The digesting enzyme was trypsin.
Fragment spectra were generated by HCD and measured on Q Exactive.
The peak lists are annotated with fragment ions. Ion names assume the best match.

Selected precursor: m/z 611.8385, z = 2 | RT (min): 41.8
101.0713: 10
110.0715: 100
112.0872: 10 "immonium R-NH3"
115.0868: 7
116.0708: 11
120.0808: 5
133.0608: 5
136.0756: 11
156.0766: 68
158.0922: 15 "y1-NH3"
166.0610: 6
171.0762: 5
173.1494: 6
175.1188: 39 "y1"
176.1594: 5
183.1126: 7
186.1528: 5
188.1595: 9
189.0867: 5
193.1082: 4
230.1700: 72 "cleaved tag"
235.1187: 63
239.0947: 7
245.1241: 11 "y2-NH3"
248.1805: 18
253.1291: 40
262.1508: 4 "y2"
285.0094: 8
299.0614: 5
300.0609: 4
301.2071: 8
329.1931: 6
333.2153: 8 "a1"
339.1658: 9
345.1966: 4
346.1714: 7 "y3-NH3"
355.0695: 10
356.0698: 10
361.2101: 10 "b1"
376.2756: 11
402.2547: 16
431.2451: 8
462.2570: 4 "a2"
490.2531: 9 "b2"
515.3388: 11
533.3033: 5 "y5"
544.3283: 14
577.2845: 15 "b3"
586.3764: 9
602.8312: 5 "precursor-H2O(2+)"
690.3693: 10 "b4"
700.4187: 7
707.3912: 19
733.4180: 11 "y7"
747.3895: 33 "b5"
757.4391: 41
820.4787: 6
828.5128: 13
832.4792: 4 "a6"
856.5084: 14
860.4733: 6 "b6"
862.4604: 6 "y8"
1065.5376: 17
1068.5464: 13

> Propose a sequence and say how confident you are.
(+229.16)-MESLGITSR
Est. probability: 0.99

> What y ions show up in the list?
y1, y2, y5, y7 and y8.

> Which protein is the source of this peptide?
Complement component C8 alpha chain (C8A, P07357), residues 362 to 370.